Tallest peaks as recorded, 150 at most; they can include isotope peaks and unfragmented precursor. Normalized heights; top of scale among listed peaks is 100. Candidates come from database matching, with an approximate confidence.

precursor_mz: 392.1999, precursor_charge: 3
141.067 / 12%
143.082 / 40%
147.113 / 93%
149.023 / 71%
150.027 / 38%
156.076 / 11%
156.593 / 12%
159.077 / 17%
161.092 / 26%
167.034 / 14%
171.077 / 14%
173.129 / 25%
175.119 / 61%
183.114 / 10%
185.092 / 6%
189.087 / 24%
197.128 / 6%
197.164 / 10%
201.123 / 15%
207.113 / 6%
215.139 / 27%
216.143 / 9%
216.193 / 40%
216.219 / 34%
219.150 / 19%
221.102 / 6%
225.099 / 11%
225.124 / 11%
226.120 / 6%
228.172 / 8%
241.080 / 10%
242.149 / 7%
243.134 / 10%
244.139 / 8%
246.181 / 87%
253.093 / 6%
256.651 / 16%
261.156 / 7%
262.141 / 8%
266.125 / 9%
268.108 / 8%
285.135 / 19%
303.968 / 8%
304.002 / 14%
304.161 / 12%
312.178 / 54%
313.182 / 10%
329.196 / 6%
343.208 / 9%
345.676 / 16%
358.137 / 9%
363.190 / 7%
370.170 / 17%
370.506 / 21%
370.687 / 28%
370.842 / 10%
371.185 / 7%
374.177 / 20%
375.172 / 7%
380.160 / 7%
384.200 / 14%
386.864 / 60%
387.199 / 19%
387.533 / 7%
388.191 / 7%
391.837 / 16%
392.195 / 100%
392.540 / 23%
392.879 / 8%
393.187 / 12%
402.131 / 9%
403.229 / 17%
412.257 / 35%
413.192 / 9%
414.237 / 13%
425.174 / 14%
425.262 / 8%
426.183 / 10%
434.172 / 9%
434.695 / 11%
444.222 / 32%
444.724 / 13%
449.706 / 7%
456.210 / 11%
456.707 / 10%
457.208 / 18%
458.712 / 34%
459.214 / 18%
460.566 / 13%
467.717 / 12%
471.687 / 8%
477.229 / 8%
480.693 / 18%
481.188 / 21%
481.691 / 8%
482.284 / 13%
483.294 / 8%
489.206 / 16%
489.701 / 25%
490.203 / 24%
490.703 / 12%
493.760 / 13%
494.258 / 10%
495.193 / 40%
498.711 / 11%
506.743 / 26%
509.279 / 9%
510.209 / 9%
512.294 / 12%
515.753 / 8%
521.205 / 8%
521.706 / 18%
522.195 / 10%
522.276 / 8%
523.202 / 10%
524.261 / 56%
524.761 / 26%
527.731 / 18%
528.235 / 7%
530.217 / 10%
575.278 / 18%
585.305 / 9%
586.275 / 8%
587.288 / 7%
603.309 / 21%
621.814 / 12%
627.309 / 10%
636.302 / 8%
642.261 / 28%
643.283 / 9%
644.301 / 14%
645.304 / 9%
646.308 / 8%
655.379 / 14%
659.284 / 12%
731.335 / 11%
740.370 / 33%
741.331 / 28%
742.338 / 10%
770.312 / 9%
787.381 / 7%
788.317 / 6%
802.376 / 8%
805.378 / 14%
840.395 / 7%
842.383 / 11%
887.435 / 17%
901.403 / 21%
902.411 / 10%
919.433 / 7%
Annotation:
147.113: y1
161.092: a2
171.077: b2-H2O
189.087: b2
228.172: y2-H2O
246.181: y2
358.137: int. QND
363.190: y9³⁺
370.687: y6²⁺
371.185: y6²⁺ 13C
384.200: int. VFH
413.192: int. FHQ
444.222: y7²⁺
444.724: y7²⁺ 13C
457.208: int. QNDV
493.760: y8²⁺
494.258: y8²⁺ 13C
495.193: int. HQND
585.305: y5-H2O
603.309: y5
740.370: y6
887.435: y7
Peptide matches:
1. STVFHQNDVK	0.99
PTMs: none
Calculated monoisotopic mass: 1173.5778 Da
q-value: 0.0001
Protein: Transmembrane protein 70, mitochondrial (TMEM70, A6H773)
Location: 187-196
Measured neutral mass: 1173.578 Da

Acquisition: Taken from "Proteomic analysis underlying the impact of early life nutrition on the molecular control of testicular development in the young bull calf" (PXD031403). Source organism: Bos taurus. Proteolysis was carried out with trypsin. Data were collected with HCD fragmentation on Q Exactive.